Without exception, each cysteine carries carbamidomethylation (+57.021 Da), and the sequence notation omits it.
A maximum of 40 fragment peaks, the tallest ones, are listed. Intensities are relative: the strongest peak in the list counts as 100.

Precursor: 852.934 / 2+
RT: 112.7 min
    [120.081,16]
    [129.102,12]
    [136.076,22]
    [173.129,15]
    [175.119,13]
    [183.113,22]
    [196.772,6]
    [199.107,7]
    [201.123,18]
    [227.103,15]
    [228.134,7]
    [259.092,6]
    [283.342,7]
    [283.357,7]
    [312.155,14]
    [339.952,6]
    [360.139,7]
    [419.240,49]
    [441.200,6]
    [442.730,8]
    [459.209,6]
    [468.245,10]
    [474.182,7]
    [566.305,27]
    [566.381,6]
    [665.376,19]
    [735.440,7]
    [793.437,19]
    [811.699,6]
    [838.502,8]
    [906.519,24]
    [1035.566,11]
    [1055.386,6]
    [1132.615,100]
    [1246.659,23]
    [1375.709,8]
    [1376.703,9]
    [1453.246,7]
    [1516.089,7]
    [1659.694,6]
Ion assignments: 120.081 immonium F, 173.129 a2, 175.119 y1, 183.113 b2-H2O, 199.107 PE-CO internal, 201.123 b2, 227.103 PE internal, 228.134 QV internal, 259.092 EE internal, 312.155 b3-H2O, 360.139 TEE internal, 419.240 y3, 441.200 b4-H2O, 459.209 b4, 468.245 PELQ internal, 474.182 TEEN internal, 566.305 y4, 665.376 y5, 793.437 y6, 906.519 y7, 1035.566 y8, 1132.615 y9, 1246.659 y10, 1375.709 y11, 1376.703 y11 M+1
Peptide candidates:
1. VTEENPELQVFPFR (almost certain, 99%)
PTMs: none
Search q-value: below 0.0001
Protein: RNA helicase aquarius (aqr, A0A8C4E951)
Measured neutral mass: 1703.853 Da

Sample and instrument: The specimen is from Dicentrarchus labrax. Recorded for this sample: material: liver; time: 85 days of feeding. The peptides result from digestion with trypsin. Source instrument: Q Exactive.